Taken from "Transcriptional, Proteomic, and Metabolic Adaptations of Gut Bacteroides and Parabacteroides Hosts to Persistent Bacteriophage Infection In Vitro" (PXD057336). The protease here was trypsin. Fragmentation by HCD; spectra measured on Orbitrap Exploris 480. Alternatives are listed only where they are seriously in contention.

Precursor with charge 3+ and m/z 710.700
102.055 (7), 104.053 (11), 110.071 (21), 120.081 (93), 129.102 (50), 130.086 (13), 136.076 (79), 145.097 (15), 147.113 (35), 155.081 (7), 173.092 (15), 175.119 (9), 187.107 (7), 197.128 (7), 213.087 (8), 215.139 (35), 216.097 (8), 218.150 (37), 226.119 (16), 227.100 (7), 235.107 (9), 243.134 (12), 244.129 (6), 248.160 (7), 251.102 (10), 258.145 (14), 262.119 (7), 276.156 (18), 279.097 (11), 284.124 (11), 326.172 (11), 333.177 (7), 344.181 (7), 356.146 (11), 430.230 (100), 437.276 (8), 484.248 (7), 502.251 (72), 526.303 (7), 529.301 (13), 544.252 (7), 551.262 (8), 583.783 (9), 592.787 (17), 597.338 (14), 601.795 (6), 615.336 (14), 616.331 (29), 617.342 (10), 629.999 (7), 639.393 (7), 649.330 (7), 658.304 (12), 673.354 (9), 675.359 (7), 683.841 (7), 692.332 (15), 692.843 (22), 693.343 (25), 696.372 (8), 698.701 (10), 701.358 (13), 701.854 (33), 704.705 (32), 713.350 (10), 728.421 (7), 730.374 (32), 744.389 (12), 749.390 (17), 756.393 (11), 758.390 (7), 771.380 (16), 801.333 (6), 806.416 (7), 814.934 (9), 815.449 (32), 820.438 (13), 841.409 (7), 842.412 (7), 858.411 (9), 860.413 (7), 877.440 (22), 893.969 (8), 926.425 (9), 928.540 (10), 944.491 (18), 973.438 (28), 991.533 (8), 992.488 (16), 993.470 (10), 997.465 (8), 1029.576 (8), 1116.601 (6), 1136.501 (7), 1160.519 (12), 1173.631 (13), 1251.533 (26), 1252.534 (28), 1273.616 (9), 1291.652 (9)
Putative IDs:
- ELTFKGGSHGSTLSIIPEEK [good]
Molecular formula: C94H152N24O32
Monoisotopic mass: 2129.1004 Da
Explained intensity: 47%
Backbone bonds with an ion: 14 of 19
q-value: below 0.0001
Precursor neutral mass: 2129.078 Da
What each peak is:
147.113 → y1
276.156 → y2
502.251 → y4
615.336 → y5
728.421 → y6
815.449 → y7
928.540 → y8
1029.576 → y9
1116.601 → y10
1173.631 → y11
756.393 → y15(2+)
820.438 → y16(2+)
893.969 → y17(2+)
944.491 → y18(2+)
629.999 → y18(3+)
243.134 → b2
344.181 → b3
551.262 → b11(2+)
601.795 → b12(2+)
701.854 → b14(2+)
758.390 → b15(2+)
814.934 → b16(2+)
992.488 → b19(2+)
129.102 → y1-18
130.086 → y1-17
258.145 → y2-18
484.248 → y4-18
326.172 → b3-18
997.465 → b10-17
592.787 → b12-18(2+)
649.330 → b13-18(2+)
692.843 → b14-18(2+)
693.343 → b14-17(2+)
749.390 → b15-18(2+)
806.416 → b16-17(2+)
102.055 → a1
215.139 → a2
704.705 → parent-18(3+)
356.146 → internal PEE
110.071 → imm. H
120.081 → imm. F
Probably mixed in: ATAYHNLSDYDFNSVPDAK [z=3] - b2 173.092, y2 218.150, b3 244.129, y3 333.177, y4 430.230, y5 529.301, b5 544.252, y6 616.331, y7 730.374, b7 771.380, b8 858.411, y8 877.440, b9 973.438, b10 1136.501, b11 1251.533